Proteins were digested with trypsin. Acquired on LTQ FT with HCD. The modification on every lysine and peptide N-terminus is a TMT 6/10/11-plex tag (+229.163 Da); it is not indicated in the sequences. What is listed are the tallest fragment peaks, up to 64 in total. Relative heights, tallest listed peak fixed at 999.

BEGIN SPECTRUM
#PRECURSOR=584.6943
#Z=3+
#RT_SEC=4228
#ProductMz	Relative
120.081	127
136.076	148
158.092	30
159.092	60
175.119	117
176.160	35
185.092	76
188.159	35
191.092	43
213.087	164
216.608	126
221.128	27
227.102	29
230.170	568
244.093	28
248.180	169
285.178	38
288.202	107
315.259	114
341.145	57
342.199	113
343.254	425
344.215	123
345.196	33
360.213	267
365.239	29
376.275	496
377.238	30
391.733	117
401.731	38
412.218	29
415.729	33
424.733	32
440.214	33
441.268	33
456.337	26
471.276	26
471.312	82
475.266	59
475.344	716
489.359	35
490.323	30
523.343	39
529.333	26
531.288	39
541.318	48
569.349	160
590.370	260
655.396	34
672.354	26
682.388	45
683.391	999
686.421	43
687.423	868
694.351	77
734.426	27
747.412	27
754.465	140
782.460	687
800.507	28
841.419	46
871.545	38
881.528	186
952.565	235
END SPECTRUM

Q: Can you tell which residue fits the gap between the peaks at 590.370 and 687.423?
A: Between the peaks lies a gap of 97.053, matching proline (P), for which the residue mass is 97.053.

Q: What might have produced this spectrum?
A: LPENVVAIPDVK
Confidence: 99%

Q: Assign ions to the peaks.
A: int. PD-CO 185.092 | int. PD 213.087 | int. PE 227.102 | intact tag 230.170 | int. EN 244.093 | a1 315.259 | int. PEN 341.145 | b1 343.254 | y4++ 344.215 | y1 376.275 | int. PENV 440.214 | y2 475.344 | b3 569.349 | y3 590.370 | a4 655.396 | b4 683.391 | y4 687.423 | a5 754.465 | b5 782.460 | y5 800.507 | y6 871.545 | b6 881.528 | b7 952.565

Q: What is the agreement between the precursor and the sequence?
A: Calculation gives m/z 584.6939, hence an error of +0.7 ppm.

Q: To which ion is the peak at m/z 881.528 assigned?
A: That's b6 at m/z 881.528, in other words the first 6 residues (LPENVV), charge 1+.